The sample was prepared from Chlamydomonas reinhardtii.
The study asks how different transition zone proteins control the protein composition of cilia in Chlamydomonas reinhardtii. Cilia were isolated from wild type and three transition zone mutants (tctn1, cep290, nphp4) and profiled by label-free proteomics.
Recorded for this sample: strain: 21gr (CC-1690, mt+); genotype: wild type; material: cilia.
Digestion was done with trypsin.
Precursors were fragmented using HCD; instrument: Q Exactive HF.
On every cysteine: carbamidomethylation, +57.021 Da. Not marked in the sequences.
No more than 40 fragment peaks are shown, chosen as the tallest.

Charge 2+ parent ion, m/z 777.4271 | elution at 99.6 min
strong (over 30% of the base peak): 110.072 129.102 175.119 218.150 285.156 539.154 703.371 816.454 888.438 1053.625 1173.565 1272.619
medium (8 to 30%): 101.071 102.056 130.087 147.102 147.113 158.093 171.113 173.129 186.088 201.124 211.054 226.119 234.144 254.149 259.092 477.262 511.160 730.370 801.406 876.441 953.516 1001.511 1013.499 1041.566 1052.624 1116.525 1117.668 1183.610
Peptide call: VATVAVHLGMIEDAK (high)
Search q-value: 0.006
Neutral mass: 1552.840 Da
Order not fixed by the main ion series: V1-A2, T3-V4, A5-V6, L8-D13
Fragment matches:
147.113	y1
218.150	y2
876.441	y8
1013.499	y9
1183.610	y11
171.113	b2
129.102	y1-H2O
130.087	y1-NH3
201.124	y2-NH3
254.149	b3-H2O
102.056	imm E
110.072	imm H